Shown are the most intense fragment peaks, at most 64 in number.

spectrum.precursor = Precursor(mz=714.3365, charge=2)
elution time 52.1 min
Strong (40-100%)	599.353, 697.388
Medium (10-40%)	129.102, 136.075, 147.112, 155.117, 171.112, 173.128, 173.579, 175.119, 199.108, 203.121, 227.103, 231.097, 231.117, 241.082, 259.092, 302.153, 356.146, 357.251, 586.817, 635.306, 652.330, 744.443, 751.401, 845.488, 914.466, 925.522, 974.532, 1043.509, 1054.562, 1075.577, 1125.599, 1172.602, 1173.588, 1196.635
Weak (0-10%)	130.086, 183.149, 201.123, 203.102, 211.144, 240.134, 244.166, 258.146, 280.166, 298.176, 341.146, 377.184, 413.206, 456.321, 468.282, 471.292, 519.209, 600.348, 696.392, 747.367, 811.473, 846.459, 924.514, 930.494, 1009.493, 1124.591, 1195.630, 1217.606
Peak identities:
  635.31 y10^2+
  1043.51 y8
  129.10 y1-H2O
  914.47 y7
  751.40 y6
  147.11 y1
  652.33 y5
  136.08 immonium Y
  258.15 y2-H2O
  130.09 y1-NH3
Best candidate: GTPEEYVNYVEK [0.90]
PTMs: none | Formula: C64H94N14O23 | Calculated mass: 1426.6616 Da | Cleavages seen: 6 of 11 | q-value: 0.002 | Protein: ABPA2 (Scgb1b2, O35176) | Species: Mus musculus | Precursor neutral mass: 1426.658 Da | Specificity: one end was not made by the enzyme

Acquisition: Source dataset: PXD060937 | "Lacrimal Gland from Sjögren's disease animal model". Biological source: Mus musculus. Experimental condition: material: lacrimal gland; strain: NOR/LtJ (NOD-derived); health: Sjögren's disease model (dry eye); time: 38 weeks of age; extract: urea lysate, S-Trap tryptic digest. Proteolysis: trypsin. The spectra come from Orbitrap Fusion ETD, and fragmentation was by HCD.